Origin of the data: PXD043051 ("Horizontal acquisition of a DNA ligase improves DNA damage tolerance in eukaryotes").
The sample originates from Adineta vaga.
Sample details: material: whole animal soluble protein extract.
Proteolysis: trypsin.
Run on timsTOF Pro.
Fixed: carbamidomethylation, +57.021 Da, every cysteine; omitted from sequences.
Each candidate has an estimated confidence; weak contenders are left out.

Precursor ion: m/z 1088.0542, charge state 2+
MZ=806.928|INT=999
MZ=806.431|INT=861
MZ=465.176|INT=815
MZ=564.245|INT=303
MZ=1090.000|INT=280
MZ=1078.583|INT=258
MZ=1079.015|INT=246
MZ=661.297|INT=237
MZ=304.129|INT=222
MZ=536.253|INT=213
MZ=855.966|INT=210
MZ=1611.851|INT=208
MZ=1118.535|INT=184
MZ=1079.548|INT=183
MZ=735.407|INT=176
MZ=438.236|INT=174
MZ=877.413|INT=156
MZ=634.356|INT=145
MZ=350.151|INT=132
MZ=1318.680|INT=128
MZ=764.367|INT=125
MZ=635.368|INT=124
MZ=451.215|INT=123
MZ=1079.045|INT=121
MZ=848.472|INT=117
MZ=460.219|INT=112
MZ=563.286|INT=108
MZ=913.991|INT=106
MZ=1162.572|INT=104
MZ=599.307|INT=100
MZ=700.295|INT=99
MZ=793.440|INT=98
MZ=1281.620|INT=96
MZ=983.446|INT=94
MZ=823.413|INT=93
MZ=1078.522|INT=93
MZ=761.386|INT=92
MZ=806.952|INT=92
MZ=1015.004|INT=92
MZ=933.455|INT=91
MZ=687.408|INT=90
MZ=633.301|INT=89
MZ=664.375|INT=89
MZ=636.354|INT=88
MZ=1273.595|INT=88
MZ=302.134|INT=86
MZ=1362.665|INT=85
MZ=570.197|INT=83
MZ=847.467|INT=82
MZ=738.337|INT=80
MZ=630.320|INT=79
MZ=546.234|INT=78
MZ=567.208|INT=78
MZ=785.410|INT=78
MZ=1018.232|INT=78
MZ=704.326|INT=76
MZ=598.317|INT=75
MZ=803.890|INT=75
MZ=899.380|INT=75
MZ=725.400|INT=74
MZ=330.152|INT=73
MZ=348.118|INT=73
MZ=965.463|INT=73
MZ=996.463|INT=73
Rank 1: YWDVPPVGFEHITPVQYK (99%)
Mods: none
Molecular formula: C106H147N23O27
Explained intensity: 52%
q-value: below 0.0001
Peak annotations:
MZ=806.928|INT=999 y14++ 13C
MZ=806.431|INT=861 y14++
MZ=465.176|INT=815 b3
MZ=564.245|INT=303 b4
MZ=1090.000|INT=280 ?
MZ=1078.583|INT=258 ?
MZ=1079.015|INT=246 ?
MZ=661.297|INT=237 b5
MZ=304.129|INT=222 ?
MZ=536.253|INT=213 a4
MZ=855.966|INT=210 y15++
MZ=1611.851|INT=208 y14
MZ=1118.535|INT=184 ?
MZ=1079.548|INT=183 p-NH3++
MZ=735.407|INT=176 y6
MZ=438.236|INT=174 y3
MZ=877.413|INT=156 ?
MZ=634.356|INT=145 y5
MZ=350.151|INT=132 b2
MZ=1318.680|INT=128 y11
MZ=764.367|INT=125 ?
MZ=635.368|INT=124 ?
MZ=451.215|INT=123 ?
MZ=1079.045|INT=121 p-H2O++
MZ=848.472|INT=117 ?
MZ=460.219|INT=112 ?
MZ=563.286|INT=108 ?
MZ=913.991|INT=106 ?
MZ=1162.572|INT=104 ?
MZ=599.307|INT=100 ?
MZ=700.295|INT=99 ?
MZ=793.440|INT=98 ?
MZ=1281.620|INT=96 ?
MZ=983.446|INT=94 ?
MZ=823.413|INT=93 ?
MZ=1078.522|INT=93 ?
MZ=761.386|INT=92 ?
MZ=806.952|INT=92 ?
MZ=1015.004|INT=92 b17++
MZ=933.455|INT=91 b16++
MZ=687.408|INT=90 ?
MZ=633.301|INT=89 a5
MZ=664.375|INT=89 ?
MZ=636.354|INT=88 ?
MZ=1273.595|INT=88 ?
MZ=302.134|INT=86 ?
MZ=1362.665|INT=85 ?
MZ=570.197|INT=83 ?
MZ=847.467|INT=82 ?
MZ=738.337|INT=80 ?
MZ=630.320|INT=79 ?
MZ=546.234|INT=78 b4-H2O
MZ=567.208|INT=78 ?
MZ=785.410|INT=78 ?
MZ=1018.232|INT=78 ?
MZ=704.326|INT=76 ?
MZ=598.317|INT=75 ?
MZ=803.890|INT=75 ?
MZ=899.380|INT=75 ?
MZ=725.400|INT=74 ?
MZ=330.152|INT=73 ?
MZ=348.118|INT=73 ?
MZ=965.463|INT=73 ?
MZ=996.463|INT=73 ?